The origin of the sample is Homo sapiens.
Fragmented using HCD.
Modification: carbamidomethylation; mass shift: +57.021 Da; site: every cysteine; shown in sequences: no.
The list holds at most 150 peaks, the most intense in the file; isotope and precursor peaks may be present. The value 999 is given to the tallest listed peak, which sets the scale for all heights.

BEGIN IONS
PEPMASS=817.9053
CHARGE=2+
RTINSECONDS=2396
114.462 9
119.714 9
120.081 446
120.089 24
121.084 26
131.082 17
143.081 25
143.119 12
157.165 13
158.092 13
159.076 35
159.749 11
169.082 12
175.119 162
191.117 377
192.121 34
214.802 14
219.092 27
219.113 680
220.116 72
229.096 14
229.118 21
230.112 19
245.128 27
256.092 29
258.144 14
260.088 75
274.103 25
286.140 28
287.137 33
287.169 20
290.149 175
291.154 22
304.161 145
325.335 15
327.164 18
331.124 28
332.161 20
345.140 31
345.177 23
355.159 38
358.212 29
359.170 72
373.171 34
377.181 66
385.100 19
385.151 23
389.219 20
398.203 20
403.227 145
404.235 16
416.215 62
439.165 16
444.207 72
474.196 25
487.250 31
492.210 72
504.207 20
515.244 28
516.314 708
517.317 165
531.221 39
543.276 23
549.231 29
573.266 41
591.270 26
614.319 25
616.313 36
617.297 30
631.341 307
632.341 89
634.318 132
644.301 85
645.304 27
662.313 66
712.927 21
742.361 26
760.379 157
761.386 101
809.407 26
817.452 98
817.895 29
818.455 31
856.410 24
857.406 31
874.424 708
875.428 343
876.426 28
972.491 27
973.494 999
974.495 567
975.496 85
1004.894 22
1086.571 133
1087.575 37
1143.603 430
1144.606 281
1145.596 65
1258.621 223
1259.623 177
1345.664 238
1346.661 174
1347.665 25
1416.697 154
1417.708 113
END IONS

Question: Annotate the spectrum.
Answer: 973.494 = y8; 874.424 = y7; 516.314 = y4; 219.113 = b2; 974.495 = y8 13C; 120.081 = imm. F; 1143.603 = y10; 191.117 = a2; 875.428 = y7 13C; 631.341 = y5; 1144.606 = y10 13C; 1345.664 = y12; 1258.621 = y11; 1259.623 = y11 13C; 290.149 = b3; 1346.661 = y12 13C; 517.317 = y4 13C; 175.119 = y1; 760.379 = y6; 1416.697 = y13; 403.227 = y3; 304.161 = y2; 1086.571 = y9; 634.318 = a7; 1417.708 = y13 13C; 761.386 = y6 13C; 632.341 = y5 13C; 644.301 = b7-H2O; 975.496 = y8 13C2; 260.088 = int(SDG); 220.116 = b2 13C; 492.210 = b5; 359.170 = b4-H2O; 377.181 = b4; 662.313 = b7; 531.221 = b6-H2O; 1087.575 = y9 13C; 159.076 = int(AS); 192.121 = a2 13C; 373.171 = int(SDGI); 287.137 = y2-NH3; 857.406 = b9-H2O; 487.250 = y8++; 345.140 = int(AASD); 549.231 = b6; 256.092 = int(ASD-H2O); 286.140 = int(DGI); 876.426 = y7 13C2; 331.124 = int(ASDG); 645.304 = b7-H2O 13C; 121.084 = imm. F 13C; 1347.665 = y12 13C2; 614.319 = y5-NH3; 274.103 = int(ASD); 474.196 = b5-H2O; 143.081 = int(AA); 856.410 = y7-H2O; 291.154 = b3 13C; 229.118 = int(N(+0.98)L); 230.112 = int(AAS); 131.082 = int(AS-CO); 158.092 = y1-NH3

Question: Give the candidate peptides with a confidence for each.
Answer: FAASDGIVNEN(+0.98)LVER, probability 99%

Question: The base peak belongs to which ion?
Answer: What appears at m/z 973.494 is y8, namely the last 8 residues (VNENLVER), charge 1+.